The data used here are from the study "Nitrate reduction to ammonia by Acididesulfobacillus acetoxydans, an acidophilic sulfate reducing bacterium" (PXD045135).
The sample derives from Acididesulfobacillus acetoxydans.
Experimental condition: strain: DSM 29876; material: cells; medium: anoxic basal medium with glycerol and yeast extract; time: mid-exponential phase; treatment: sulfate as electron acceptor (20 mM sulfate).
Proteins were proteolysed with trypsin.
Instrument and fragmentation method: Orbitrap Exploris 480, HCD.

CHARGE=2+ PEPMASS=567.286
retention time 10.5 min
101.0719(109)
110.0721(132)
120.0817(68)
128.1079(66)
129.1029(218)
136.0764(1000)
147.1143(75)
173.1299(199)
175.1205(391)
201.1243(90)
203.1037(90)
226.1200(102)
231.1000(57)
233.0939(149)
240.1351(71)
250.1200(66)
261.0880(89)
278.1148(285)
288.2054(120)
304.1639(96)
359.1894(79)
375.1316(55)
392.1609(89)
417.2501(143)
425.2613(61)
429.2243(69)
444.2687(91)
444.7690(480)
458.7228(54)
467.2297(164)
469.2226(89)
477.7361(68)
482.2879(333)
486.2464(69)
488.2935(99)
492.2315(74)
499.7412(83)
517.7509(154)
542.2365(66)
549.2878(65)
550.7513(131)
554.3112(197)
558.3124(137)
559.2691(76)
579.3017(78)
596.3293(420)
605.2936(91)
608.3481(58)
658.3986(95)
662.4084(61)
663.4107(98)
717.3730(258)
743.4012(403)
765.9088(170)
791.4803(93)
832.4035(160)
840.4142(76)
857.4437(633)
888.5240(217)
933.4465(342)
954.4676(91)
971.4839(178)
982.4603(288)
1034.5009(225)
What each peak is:
m/z 175.1205: y1
m/z 304.1639: y2
m/z 417.2501: y3
m/z 554.3112: y4
m/z 717.3730: y5
m/z 359.1894: y5++
m/z 832.4035: y6
m/z 933.4465: y7
m/z 467.2297: y7++
m/z 1034.5009: y8
m/z 517.7509: y8++
m/z 201.1243: b2
m/z 458.7228: y7-NH3++
m/z 173.1299: a2
m/z 110.0721: imm H
m/z 136.0764: imm Y
Proposed peptides:
* VTTDYHIER: 99%
Modifications: none
Molecular formula: C49H76N14O17
Matched intensity: 35%
Cleavages seen: 8 of 8
From protein: Hydantoin utilization protein A (DEACI_1481, A0A8S0W2N5)
Measured neutral mass: 1132.557 Da